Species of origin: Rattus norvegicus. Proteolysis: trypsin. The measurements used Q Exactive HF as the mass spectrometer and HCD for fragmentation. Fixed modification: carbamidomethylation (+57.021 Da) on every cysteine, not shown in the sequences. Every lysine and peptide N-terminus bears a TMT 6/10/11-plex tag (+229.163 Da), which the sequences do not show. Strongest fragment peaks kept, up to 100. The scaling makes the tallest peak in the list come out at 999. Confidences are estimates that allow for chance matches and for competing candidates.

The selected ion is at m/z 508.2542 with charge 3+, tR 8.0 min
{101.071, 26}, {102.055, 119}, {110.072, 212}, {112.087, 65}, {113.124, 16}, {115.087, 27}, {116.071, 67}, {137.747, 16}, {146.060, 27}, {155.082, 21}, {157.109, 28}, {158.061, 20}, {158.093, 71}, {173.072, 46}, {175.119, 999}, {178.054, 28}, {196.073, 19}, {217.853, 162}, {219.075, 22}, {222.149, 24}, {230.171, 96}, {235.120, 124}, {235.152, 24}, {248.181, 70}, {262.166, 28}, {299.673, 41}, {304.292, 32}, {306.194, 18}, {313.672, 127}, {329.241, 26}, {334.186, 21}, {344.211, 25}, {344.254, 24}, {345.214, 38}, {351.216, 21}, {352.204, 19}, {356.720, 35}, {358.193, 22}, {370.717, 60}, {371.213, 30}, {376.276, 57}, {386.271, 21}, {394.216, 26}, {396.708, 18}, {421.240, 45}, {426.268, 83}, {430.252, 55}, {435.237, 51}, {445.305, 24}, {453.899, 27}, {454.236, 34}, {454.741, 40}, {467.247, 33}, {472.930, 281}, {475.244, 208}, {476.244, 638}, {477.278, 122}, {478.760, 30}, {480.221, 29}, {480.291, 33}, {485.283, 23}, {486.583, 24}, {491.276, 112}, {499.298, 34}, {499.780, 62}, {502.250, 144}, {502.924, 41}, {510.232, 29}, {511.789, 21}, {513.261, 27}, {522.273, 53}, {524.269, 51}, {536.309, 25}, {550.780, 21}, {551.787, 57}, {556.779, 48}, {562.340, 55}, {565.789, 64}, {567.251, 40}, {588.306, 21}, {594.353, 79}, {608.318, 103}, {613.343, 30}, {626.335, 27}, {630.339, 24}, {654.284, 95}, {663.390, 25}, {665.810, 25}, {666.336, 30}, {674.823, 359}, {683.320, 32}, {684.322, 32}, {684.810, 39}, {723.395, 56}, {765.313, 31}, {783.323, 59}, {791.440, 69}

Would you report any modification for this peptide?
Yes. To report: dioxidation on W10.

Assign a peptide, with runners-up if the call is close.
RGPAEESSSW[Dioxidation]R [strong]

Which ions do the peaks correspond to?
{"immonium E": 102.055, "immonium R-NH3": 112.087, "y(1)-H2O": 157.109, "y(1)-NH3": 158.093, "y(1)": 175.119, "b(2)^2+": 222.149, "whole tag": 230.171, "b(3)-NH3^2+": 262.166, "b(4)^2+": 306.194, "b(5)^2+": 370.717, "b(1)": 386.271, "b(2)-NH3": 426.268, "b(6)^2+": 435.237, "b(7)^2+": 478.760, "y(3)": 480.221, "parent-H2O^3+": 502.250, "b(8)-H2O^2+": 513.261, "b(8)^2+": 522.273, "b(9)-H2O^2+": 556.779, "b(9)^2+": 565.789, "y(4)": 567.251, "b(4)-NH3": 594.353, "y(5)": 654.284, "b(10)-H2O^2+": 665.810, "b(10)^2+": 674.823, "b(5)-NH3": 723.395, "y(6)-H2O": 765.313, "y(6)": 783.323}